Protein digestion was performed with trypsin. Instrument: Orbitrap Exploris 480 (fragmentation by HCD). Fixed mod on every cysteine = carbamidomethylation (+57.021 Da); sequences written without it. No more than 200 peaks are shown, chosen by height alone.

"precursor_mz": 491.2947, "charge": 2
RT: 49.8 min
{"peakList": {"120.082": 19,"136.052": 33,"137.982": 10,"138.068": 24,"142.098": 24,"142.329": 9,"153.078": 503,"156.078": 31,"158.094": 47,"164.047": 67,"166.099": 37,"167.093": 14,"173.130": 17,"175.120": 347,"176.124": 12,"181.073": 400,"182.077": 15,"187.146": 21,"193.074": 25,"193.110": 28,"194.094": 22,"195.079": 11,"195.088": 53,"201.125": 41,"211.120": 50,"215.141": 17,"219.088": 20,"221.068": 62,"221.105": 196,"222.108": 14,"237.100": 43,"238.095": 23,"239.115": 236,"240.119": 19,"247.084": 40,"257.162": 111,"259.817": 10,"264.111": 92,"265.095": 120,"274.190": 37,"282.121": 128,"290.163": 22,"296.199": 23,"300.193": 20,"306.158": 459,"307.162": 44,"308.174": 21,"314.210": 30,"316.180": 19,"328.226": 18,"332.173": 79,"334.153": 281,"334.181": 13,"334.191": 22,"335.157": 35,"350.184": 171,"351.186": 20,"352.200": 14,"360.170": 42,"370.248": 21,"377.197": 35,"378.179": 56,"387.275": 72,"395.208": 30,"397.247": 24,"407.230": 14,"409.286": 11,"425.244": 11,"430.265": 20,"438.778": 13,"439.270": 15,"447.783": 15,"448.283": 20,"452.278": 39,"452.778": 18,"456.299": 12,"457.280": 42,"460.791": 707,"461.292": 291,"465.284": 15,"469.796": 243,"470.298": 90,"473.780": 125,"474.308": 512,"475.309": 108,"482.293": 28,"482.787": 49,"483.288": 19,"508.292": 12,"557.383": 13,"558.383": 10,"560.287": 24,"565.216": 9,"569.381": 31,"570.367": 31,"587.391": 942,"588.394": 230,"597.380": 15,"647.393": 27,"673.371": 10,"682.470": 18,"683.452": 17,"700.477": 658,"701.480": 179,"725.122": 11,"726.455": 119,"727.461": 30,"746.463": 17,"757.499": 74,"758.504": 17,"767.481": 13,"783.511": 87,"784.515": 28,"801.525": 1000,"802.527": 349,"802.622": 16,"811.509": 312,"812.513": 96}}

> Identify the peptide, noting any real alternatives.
{"[+43.0058]-HTLLSLVR": "probable, 90%"}

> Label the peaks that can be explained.
a1 153.078
y1-17 158.094
internal LS-28 173.130
y1 175.120
y1 iso1 176.124
b1 181.073
b1 iso1 182.077
internal TL-28 187.146
internal LS 201.125
internal TL 215.141
y2-17 257.162
b2-18 264.111
y2 274.190
b2 282.121
internal LLS-18 296.199
internal SLV 300.193
internal LLS 314.210
internal TLL 328.226
y3-17 370.248
b3-18 377.197
y3 387.275
b3 395.208
y4-18 456.299
y4-17 457.280
y4 474.308
y4 iso1 475.309
precursor-18(2+) 482.293
precursor-17(2+) 482.787
precursor-17(2+) iso1 483.288
b4 508.292
y5-18 569.381
y5-17 570.367
y5 587.391
y5 iso1 588.394
y6-18 682.470
y6-17 683.452
y6 700.477
y6 iso1 701.480
y7-18 783.511
y7-18 iso1 784.515
y7 801.525
y7 iso1 802.527

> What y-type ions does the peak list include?
y1, y2, y3, y4, y5, y6 and y7.

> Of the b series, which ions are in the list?
b1, b2, b3 and b4.

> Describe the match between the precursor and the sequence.
Calculated m/z: 491.2956; error: -1.9 ppm.